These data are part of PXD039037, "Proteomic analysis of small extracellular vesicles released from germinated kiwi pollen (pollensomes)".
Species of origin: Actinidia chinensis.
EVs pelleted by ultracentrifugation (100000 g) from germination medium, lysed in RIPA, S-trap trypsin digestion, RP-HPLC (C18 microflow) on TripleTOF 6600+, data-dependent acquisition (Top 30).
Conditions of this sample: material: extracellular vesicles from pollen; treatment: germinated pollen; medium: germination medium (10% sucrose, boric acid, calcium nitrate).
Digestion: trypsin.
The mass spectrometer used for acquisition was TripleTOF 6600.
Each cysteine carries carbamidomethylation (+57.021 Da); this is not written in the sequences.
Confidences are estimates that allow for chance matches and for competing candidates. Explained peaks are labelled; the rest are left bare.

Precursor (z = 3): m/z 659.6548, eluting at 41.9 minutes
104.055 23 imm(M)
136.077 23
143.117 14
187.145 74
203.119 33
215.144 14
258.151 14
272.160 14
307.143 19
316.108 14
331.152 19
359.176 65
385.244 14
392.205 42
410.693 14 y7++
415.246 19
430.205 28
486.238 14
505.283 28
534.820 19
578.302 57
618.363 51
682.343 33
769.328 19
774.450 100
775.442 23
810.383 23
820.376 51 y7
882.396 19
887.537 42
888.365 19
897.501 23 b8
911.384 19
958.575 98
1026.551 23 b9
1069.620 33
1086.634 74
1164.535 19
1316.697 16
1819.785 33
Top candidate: LEIELAEVEMPGLMSCR (60%); or none of these (40%)
Observed mass: 1975.943 Da
Apparently also in the isolation window: VMQALGVLLNMK, 2+, precursor 658.87. Ions: b3 359.18, y4 505.28, y5 618.36, y7 774.45, y8 887.54, y9 958.58, y10 1086.63